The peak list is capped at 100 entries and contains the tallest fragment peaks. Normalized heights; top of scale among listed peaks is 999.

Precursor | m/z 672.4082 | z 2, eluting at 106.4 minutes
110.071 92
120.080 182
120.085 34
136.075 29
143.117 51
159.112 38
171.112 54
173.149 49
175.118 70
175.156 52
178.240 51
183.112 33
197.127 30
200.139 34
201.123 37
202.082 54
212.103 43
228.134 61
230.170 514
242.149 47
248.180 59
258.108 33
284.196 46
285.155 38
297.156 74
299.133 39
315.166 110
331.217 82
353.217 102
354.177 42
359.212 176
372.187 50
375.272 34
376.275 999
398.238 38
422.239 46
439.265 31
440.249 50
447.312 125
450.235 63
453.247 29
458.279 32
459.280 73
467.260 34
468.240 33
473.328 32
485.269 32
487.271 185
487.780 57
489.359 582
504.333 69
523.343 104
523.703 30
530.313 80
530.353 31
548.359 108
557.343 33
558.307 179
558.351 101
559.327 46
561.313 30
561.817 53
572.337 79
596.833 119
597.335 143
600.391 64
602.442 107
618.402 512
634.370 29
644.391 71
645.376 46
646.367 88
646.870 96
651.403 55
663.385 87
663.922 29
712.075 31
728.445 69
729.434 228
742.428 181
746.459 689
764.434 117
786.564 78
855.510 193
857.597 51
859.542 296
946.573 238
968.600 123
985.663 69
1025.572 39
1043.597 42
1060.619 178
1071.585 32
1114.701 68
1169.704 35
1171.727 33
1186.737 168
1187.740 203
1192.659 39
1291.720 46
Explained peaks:
| m/z | ion |
|---|---|
| 376.275 | y1+ |
| 489.359 | y2+ |
| 618.402 | y3+ |
| 746.459 | y4+ |
| 859.542 | y5+ |
| 946.573 | y6+ |
| 1060.619 | y7+ |
| 171.112 | b2+ |
| 284.196 | b3+ |
| 398.238 | b4+ |
| 485.269 | b5+ |
| 600.391 | y3-H2O+ |
| 728.445 | y4-H2O+ |
| 729.434 | y4-NH3+ |
| 1043.597 | y7-NH3+ |
| 467.260 | b5-H2O+ |
| 468.240 | b5-NH3+ |
| 143.117 | a2+ |
| 285.155 | int. GIN |
| 297.156 | int. INS-H2O |
| 315.166 | int. INS |
| 372.187 | int. GINS |
| 230.170 | intact tag |
Match: LGINSLQELK(+229.16), 0.99
Elemental formula: C57[13C]4H107N14[15N]O18
Calculated monoisotopic mass: 1342.8023 Da
Mass error: -0.3 ppm
Matched intensity: 47%
Cleavages seen: 8 of 9

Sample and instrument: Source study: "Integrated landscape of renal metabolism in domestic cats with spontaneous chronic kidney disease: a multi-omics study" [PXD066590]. The sample derives from Felis catus. Digestion enzyme: trypsin. Instrument for these spectra: Orbitrap Fusion Lumos.